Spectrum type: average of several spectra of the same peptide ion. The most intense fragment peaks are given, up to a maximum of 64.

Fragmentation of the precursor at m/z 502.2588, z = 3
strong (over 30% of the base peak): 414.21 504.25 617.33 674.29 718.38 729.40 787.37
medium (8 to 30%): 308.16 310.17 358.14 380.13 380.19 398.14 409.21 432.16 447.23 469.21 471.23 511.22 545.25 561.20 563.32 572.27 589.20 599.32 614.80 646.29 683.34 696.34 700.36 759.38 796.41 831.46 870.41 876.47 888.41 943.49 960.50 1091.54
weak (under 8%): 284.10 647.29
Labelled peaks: 308.16 = internal LGH | 310.17 = y2 | 358.14 = internal GHY | 380.13 = internal HME-18 | 398.14 = internal HME | 409.21 = internal TLGH | 414.21 = b3 | 432.16 = internal YHM | 447.23 = y3 | 471.23 = internal LGHY | 504.25 = y4 | 511.22 = internal HMEI | 545.25 = b4 | 561.20 = internal YHME | 614.80 = y10^2 | 617.33 = y5 | 646.29 = a5 | 647.29 = a5 13C | 674.29 = b5 | 696.34 = y11^2 | 700.36 = y6-18 | 718.38 = y6 | 759.38 = a6 | 787.37 = b6 | 831.46 = y7 | 870.41 = b7-18 | 888.41 = b7 | 960.50 = y8 | 1091.54 = y9
Assignment: LYHMEITLGHYK
Match confidence: almost certain, 99%
Chemical formula: C70H105N17O18S; Calculated monoisotopic mass: 1503.7544 Da; Share of listed intensity explained: 81%; Cleavages seen: 10 of 11; Residues whose order the peaks leave open: Y11-K12

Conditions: Taxon: Zea mays. The spectra were recorded with CID fragmentation.